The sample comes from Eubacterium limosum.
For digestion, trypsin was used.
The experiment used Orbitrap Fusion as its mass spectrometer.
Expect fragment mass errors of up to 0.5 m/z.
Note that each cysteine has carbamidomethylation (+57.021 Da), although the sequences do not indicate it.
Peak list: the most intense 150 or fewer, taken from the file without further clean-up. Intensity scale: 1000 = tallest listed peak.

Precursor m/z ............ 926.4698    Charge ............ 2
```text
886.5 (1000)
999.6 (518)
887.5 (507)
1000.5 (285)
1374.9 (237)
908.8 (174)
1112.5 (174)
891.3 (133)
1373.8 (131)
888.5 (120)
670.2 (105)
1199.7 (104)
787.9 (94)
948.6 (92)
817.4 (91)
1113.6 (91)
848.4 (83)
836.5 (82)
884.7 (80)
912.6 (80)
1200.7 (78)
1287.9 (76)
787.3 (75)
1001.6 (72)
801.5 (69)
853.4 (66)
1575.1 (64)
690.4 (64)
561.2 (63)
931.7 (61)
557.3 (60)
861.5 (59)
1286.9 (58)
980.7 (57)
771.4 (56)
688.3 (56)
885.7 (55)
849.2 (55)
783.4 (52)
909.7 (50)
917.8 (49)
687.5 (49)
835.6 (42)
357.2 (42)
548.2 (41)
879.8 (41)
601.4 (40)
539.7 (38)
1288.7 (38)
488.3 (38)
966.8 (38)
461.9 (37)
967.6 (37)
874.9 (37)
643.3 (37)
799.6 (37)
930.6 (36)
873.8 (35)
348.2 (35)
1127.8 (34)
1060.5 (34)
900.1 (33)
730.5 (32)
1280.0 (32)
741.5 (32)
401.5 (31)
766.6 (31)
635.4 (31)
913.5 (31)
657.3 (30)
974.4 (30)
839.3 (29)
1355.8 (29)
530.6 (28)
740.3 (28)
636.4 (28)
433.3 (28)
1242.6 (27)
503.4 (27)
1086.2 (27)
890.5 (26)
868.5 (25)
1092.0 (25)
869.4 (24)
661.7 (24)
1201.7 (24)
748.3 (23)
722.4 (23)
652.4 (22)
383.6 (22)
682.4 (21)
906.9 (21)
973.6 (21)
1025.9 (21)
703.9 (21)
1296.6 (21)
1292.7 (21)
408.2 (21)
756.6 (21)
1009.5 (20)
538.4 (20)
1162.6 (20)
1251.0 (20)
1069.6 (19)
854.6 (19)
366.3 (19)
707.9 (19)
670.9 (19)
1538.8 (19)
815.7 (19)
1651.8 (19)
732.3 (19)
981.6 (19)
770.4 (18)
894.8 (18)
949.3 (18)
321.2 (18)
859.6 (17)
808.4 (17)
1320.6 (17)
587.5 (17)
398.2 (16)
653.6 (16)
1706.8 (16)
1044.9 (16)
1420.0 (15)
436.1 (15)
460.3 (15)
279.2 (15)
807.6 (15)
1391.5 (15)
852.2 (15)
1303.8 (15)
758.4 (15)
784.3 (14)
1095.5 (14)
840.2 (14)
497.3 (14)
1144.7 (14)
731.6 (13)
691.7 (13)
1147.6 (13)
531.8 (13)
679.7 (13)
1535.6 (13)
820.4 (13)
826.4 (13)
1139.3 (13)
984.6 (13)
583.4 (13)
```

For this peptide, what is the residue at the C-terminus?
K (lysine).

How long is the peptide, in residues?
It has 17 residues.

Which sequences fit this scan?
#1 MFSISSSIIPVEYGGHK, very high

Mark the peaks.
690.4 is y6, 886.5 is y8, 999.6 is y9, 1112.5 is y10, 1199.7 is y11, 1373.8 is y13, 853.4 is b8, 771.4 is y7-H2O, 868.5 is y8-H2O, 1355.8 is y13-H2O, 348.2 is b3-H2O, 548.2 is b5-H2O, 635.4 is b6-H2O, 722.4 is b7-H2O, 836.5 is b8-NH3, 948.6 is b9-H2O, 538.4 is a5, 854.6 is b8 isotope, 887.5 is y8 isotope, 1000.5 is y9 isotope, 1113.6 is y10 isotope, 1200.7 is y11 isotope

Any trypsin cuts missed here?
Missed cleavages: none.

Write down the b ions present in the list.
b8.

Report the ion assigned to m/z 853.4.
It is b8 at m/z 853.4: the first 8 residues (MFSISSSI), charge 1+.

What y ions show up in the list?
y6, y8, y9, y10, y11 and y13.